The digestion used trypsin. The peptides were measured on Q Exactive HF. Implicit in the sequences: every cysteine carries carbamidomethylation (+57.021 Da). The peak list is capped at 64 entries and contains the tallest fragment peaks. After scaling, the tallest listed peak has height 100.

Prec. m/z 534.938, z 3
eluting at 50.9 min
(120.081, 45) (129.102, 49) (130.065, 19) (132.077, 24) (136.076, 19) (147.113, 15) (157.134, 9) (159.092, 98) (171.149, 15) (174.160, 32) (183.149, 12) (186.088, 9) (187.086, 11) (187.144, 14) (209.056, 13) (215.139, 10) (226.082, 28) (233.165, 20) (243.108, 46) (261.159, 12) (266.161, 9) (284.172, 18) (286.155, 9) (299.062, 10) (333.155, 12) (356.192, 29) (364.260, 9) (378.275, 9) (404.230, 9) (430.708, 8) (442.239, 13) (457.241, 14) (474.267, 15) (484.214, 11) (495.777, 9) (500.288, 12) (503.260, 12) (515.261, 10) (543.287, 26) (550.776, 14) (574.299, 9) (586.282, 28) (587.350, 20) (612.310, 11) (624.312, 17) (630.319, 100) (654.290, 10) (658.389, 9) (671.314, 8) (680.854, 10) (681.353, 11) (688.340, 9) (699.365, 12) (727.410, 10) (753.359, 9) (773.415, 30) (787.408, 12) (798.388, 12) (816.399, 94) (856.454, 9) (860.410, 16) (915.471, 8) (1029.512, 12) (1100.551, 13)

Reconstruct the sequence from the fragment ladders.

Precursor m/z = 534.938, charge = 3+, neutral mass = 1601.792 Da.

y ions in order from the C-terminus, measured from water plus a proton (19.018):
y1 147.113: +128.095 = K
y2 284.172: +137.059 = H
y4 442.239: +158.067 = possibly A + S, or G + T (order not shown)
y5 543.287: +101.048 = T
y6 630.319: +87.032 = S
y7 816.399: +186.080 = W
y8 915.471: +99.072 = V
y9 1029.512: +114.041 = N
y10 1100.551: +71.039 = A
Interval from the last y ion to the full peptide (MH+): 502.25 = a stretch that the mass alone does not identify

b series, read from the N-terminus, starting from a proton (1.007):
b2 243.108: +242.101 = possibly N + Q (order not shown)
b3 356.192: +113.084 = L/I
b4 503.260: +147.068 = F
b5 574.299: +71.039 = A
b6 688.340: +114.041 = N
b7 787.408: +99.068 = V

What the steps support is (242.101 Da)LFANVWST(158.067 Da)HK; they leave the rest open. Each L may be isoleucine.

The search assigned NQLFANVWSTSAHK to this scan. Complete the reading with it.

242.101 = NQ (calculated 242.102)
158.067 = SA (calculated 158.069)
Calculated mass 1601.795 Da; observed 1601.792 Da.

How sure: 99%
What each peak is:
120.081 imm(F)
129.102 y1-H2O
147.113 y1
159.092 imm(W)
186.088 internal AN
226.082 b2-NH3
233.165 internal LF-CO
243.108 b2
261.159 internal LF
266.161 y2-H2O
284.172 y2
286.155 internal VW
333.155 internal FAN
356.192 b3
442.239 y4
503.260 b4
515.261 y9²⁺
543.287 y5
550.776 y10²⁺
574.299 b5
612.310 y6-H2O
624.312 y11²⁺
630.319 y6
671.314 b6-NH3
680.854 y12²⁺
681.353 y12²⁺ isotope
688.340 b6
787.408 b7
798.388 y7-H2O
816.399 y7
915.471 y8
1029.512 y9
1100.551 y10